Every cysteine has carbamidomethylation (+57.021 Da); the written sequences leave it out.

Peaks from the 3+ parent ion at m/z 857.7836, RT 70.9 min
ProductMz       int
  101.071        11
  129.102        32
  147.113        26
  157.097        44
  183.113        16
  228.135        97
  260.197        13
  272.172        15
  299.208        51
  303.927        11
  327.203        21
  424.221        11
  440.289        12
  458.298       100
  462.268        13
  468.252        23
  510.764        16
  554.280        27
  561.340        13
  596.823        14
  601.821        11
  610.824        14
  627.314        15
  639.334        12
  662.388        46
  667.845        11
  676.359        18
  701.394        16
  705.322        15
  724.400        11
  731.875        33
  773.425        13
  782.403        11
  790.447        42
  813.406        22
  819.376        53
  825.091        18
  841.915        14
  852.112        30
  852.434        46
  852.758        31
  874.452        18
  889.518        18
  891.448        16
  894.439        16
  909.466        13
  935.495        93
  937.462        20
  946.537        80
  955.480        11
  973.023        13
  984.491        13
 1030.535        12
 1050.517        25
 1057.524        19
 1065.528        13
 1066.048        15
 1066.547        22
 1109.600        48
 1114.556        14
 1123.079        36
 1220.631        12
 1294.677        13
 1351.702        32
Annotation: {"147.113": "y1 +K", "260.197": "y2 +I", "458.298": "y4 +PT", "662.388": "y6 +GF", "790.447": "y7 +Q", "889.518": "y8 +V", "946.537": "y9 +G", "1109.600": "y10 +Y", "1294.677": "y12 +GQ", "1351.702": "y13 +G", "676.359": "y13++", "973.023": "y18++", "1030.535": "y19++ +D", "1066.048": "y20++ +A", "1123.079": "y21++ +N", "157.097": "b2 +VG", "228.135": "b3 +A", "327.203": "b4 +V", "627.314": "b7 +NAD", "510.764": "b10++ +KHQ", "554.280": "b11++ +S", "1220.631": "b12 +L", "610.824": "b12++", "639.334": "b13++ +G", "667.845": "b14++ +G", "731.875": "b15++ +Q", "813.406": "b16++ +Y", "841.915": "b17++ +G", "891.448": "b18++ +V", "955.480": "b19++ +Q", "1057.524": "b21++ +GF", "440.289": "y4-H2O", "773.425": "y7-NH3", "1114.556": "y21-NH3++", "424.221": "b5-NH3", "874.452": "b9-H2O", "601.821": "b12-H2O++", "129.102": "a2", "299.208": "a4", "852.112": "p-NH3+++", "101.071": "imm(Q)", "1066.547": "y20++ M+1"}
Likeliest peptide: VGAVNADKHQSLGGQYGVQGFPTIK (secure)
Precursor mass error: +1.9 ppm
Organism: Mus musculus
Observed mass: 2570.329 Da
Residues whose order the peaks leave open: V1-G2, K8-Q10, G20-F21, P22-T23
Probable second peptide in the scan: TDLNHENLKGGDDLDPNYVLSSR/3 at m/z 858.08, with y4 462.268, y5 561.340, y6 724.400, y8 935.495, y9 1050.517, b9 1065.528

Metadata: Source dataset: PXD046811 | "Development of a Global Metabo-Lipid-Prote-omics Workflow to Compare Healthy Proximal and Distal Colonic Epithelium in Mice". Taxon: Mus musculus. The sample: genotype: wild type; health: healthy. Digestion was done with trypsin. Instrument: Q Exactive HF-X (fragmentation by HCD).